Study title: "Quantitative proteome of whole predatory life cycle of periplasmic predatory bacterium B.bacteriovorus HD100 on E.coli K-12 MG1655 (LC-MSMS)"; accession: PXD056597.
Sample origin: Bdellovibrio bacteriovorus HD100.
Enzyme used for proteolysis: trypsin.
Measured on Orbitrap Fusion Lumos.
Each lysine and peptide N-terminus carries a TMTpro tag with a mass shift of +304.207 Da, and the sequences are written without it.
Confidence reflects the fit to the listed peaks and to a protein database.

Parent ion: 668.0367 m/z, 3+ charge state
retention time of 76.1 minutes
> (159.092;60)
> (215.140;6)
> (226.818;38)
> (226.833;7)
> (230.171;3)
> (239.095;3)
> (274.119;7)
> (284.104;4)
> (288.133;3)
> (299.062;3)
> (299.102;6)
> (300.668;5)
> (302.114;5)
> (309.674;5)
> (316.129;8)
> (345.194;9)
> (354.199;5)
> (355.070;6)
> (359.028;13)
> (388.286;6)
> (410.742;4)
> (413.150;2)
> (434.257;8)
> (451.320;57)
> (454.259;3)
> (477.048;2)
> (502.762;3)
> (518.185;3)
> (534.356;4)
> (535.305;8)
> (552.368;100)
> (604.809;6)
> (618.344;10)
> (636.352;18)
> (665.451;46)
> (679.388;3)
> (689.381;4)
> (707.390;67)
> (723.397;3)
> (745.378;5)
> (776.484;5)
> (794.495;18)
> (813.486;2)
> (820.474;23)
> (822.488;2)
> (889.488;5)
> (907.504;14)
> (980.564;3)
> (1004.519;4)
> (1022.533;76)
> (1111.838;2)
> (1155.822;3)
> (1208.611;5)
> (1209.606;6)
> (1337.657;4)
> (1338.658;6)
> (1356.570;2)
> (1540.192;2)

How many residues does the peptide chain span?
It has 12 residues.

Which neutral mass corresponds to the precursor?
The calculation (m/z − 1.00728) × 3 returns 2001.088 Da.

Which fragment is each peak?
m/z 451.320: y1 +K
m/z 552.368: y2 +T
m/z 665.451: y3 +I
m/z 794.495: y4 +E
m/z 980.564: y5 +W
m/z 434.257: b1 +E
m/z 535.305: b2 +T
m/z 636.352: b3 +T
m/z 707.390: b4 +A
m/z 820.474: b5 +L
m/z 907.504: b6 +S
m/z 1022.533: b7 +D
m/z 1208.611: b8 +W
m/z 1337.657: b9 +E
m/z 534.356: y2-H2O
m/z 776.484: y4-H2O
m/z 618.344: b3-H2O
m/z 689.381: b4-H2O
m/z 889.488: b6-H2O
m/z 1004.519: b7-H2O
m/z 215.140: internal IT
m/z 274.119: internal DW-CO
m/z 288.133: internal WE-CO
m/z 302.114: internal DW
m/z 316.129: internal WE
m/z 518.185: internal SDWE
m/z 159.092: imm(W)
m/z 1209.606: b8+i
m/z 1338.658: b9+i

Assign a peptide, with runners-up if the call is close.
{"ETTALSDWEITK": "99%"}

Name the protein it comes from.
ABC transporter, ATP-binding protein (Bd3807, Q6MGW2), residues 107 to 118.

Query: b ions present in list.
b1, b2, b3, b4, b5, b6, b7, b8 and b9.

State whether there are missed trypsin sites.
No missed sites.

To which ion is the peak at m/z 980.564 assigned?
m/z 980.564 is labelled y5, which refers to the last 5 residues (WEITK), charge 1+.